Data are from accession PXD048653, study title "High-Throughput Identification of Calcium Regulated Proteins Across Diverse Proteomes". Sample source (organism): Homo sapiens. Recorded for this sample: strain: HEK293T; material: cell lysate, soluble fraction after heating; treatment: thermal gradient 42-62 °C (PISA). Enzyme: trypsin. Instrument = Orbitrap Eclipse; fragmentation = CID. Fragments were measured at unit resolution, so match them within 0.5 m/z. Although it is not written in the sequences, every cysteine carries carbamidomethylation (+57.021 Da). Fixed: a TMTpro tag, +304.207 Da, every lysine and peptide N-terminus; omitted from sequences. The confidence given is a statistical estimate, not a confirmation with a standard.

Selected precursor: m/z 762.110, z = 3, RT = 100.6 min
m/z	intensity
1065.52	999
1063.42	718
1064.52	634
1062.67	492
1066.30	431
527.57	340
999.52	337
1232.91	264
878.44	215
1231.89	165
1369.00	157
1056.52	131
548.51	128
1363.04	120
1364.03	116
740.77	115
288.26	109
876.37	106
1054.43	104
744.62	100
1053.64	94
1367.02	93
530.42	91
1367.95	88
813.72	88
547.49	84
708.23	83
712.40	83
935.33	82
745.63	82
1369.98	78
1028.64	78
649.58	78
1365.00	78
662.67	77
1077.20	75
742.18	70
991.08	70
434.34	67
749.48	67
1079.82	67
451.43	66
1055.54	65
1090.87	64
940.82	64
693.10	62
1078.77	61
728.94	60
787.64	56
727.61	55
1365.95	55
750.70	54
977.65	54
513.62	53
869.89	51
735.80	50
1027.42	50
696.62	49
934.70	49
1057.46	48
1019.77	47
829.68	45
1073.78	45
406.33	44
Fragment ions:
288.26  y2
406.33  b1
527.57  b4++
530.42  y4
649.58  b6++
693.10  b7++
740.77  b8-H2O++
749.48  b8++
787.64  y6
813.72  b9++
876.37  y12++
878.44  b10++
934.70  b11++
999.52  b12++
1053.64  b4
1231.89  y10
Best hit: TQSKPFSIQELELR
Confidence: 99%
Mods: only the fixed ones
Molecular formula: C90[13C]14H172N22[15N]4O30
Calculated monoisotopic mass: 2283.3084 Da
Intensity explained: 23%
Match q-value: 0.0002
Protein match: Nuclear receptor corepressor 2 (NCOR2, Q9Y618)
Observed mass: 2283.308 Da